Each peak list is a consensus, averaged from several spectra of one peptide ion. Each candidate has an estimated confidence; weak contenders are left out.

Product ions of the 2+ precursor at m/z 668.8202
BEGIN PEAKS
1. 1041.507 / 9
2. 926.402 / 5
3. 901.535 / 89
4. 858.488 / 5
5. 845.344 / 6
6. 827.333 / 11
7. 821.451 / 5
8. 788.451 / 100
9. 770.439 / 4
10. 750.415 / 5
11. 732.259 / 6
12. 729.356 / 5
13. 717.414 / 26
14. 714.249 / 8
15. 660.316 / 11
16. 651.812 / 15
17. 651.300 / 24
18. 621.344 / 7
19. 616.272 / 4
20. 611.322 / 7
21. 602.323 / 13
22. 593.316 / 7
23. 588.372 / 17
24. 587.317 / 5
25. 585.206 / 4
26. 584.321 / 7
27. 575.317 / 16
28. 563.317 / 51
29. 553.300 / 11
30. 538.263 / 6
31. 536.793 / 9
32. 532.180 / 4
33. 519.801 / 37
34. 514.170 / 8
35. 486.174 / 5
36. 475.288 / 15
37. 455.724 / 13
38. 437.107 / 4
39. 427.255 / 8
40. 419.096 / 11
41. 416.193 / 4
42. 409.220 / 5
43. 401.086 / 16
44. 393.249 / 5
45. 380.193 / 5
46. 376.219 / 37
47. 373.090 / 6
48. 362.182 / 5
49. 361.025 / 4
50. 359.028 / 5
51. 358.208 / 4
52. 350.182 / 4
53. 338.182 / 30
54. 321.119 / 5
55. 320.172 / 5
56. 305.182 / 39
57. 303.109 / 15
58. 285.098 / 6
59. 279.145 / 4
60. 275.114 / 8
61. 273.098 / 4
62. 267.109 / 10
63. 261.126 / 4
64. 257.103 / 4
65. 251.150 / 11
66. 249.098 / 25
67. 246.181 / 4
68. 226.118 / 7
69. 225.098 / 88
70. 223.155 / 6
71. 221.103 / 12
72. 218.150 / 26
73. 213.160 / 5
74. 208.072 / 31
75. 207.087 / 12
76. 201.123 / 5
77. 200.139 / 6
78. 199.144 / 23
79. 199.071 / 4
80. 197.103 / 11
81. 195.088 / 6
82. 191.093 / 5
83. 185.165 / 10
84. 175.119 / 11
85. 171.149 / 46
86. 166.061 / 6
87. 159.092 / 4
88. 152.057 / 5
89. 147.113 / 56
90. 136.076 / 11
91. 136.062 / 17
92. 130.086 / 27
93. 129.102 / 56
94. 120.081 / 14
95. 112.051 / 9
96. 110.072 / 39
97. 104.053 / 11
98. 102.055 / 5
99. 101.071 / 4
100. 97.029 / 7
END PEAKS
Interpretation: MS[+79.9663]HLAELVASAK, confident
PTMs: phosphorylation on S2
Molecular formula: C54H94N15O20PS
Matched intensity: 41%
Backbone bonds with an ion: 10 of 11
Taxon: Escherichia coli
Ion assignments: 102.055 = imm E; 104.053 = imm M; 110.072 = imm H; 129.102 = y1-H2O; 130.086 = y1-NH3; 147.113 = y1; 200.139 = y2-H2O; 201.123 = y2-NH3; 218.150 = y2; 305.182 = y3; 358.208 = y4-H2O; 376.219 = y4; 427.255 = int LAEL; 475.288 = y5; 519.801 = y10²⁺; 588.372 = y6; 717.414 = y7; 770.439 = y8-H2O; 788.451 = y8; 901.535 = y9

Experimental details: The biological material was derived from Escherichia coli. Which fragmentation method? HCD.